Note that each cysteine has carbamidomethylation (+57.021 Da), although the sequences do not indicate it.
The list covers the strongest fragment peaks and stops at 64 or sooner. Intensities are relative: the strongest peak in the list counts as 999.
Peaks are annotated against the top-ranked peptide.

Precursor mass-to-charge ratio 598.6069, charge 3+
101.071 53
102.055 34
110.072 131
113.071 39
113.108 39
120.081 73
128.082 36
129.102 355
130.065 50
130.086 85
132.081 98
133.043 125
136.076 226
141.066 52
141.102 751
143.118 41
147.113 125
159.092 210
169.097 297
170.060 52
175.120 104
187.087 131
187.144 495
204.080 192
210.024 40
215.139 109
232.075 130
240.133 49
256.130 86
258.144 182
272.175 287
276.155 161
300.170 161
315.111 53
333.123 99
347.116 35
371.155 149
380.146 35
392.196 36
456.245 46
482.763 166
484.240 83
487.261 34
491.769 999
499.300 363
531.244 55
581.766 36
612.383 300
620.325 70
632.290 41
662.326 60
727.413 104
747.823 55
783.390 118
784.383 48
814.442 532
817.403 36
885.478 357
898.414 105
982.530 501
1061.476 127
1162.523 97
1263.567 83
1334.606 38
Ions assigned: y1 at 147.11; y2 at 276.16; y5 at 620.33; y6 at 783.39; y6 2+ at 392.20; y7 at 898.41; y8 at 1061.48; y9 at 1162.52; y9 2+ at 581.77; y10 at 1263.57; y11 at 1334.61; y12 2+ at 747.82; b2 at 300.17; b5 at 632.29; y1-H2O at 129.10; y1-NH3 at 130.09; y2-H2O at 258.14; y3-H2O 2+ at 187.09; a2 at 272.18; int CAT-H2O at 315.11; int CAT at 333.12; int TYD at 380.15; imm E at 102.06; imm C(cam) at 133.04; imm Y at 136.08; imm W at 159.09
ID: LWCATTYDYKTDEK
Reliability: 98%
Molecular formula: C80H116N18O27S | Calculated mass: 1792.7978 Da | Matched intensity: 31% | Precursor neutral mass: 1792.799 Da | Residues the ladder does not order: L1-W2, K10-D12
Likely co-fragmented peptide: TIPASDLPQVR, 2+, precursor 598.84. Ions: y1 at 175.12; b2 at 215.14; y4 at 499.30; y5 at 612.38; y6 at 727.41; y7 at 814.44; y8 at 885.48; y9 at 982.53

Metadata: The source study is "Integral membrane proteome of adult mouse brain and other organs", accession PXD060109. Taxon: Mus musculus. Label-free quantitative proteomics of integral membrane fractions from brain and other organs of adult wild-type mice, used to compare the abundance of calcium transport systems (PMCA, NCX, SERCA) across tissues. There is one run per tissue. Sample details: genotype: wild type; material: intestine; extract: integral membrane fraction (carbonate-extracted); time: adult. Digestion enzyme: trypsin.